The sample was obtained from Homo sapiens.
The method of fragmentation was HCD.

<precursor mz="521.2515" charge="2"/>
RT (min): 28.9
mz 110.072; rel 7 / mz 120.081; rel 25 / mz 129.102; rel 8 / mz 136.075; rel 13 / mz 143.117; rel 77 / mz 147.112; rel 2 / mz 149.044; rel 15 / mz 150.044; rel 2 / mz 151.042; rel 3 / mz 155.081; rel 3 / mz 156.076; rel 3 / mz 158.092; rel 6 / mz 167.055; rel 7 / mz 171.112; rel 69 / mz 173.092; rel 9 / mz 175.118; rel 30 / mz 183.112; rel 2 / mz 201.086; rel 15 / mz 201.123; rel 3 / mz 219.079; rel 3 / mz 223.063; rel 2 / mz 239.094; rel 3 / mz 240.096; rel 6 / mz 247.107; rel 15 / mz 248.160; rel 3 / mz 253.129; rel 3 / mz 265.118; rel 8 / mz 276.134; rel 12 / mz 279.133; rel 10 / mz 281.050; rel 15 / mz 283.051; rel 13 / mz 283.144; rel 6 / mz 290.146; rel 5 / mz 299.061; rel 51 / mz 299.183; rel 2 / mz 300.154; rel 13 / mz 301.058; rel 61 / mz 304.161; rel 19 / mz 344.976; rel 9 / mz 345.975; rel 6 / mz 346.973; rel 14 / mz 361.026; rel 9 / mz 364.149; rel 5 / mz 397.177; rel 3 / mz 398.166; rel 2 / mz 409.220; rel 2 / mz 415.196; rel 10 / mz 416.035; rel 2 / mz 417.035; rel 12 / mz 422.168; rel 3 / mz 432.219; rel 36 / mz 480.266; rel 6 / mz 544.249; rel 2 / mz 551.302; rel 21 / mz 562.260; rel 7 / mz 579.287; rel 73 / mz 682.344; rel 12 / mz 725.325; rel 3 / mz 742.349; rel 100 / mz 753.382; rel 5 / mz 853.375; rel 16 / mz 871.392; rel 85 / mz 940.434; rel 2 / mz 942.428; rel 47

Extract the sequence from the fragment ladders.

In neutral form, the 2+ precursor at m/z 521.2515 has a mass of 1040.488 Da.

y ions in order from the C-terminus, measured from water plus a proton (19.018):
y1 175.118: +156.100 = R
y2 304.161: +129.043 = E
y3 432.219: +128.058 = Q
y4 579.287: +147.068 = F
y5 742.349: +163.062 = Y
y6 871.392: +129.043 = E
y7 942.428: +71.036 = A
From the final y ion to the whole peptide (MH+): 99.07 = V

b ladder, read from the N-terminal end, beginning with a proton (1.007):
b2 171.112: +170.105 = perhaps A + V, or G + L/I (order unknown)
b3 300.154: +129.042 = E

Peptide matched to the spectrum: VAEYFQER, computed mass 1040.493 Da.

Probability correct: 99%
Fragment ions: y5 742.349; y6 871.392; a2 143.117; y4 579.287; b2 171.112; y7 942.428; y3 432.219; y1 175.118; Imm-F 120.081; y2 304.161; y6-H2O 853.375; int. AE 201.086; b3 300.154; Imm-Y 136.075; int. FQ 276.134; y3-NH3 415.196; int. AE-CO 173.092; y4-NH3 562.260; y1-NH3 158.092; y4++ 290.146; int. AEY 364.149; y5-NH3 725.325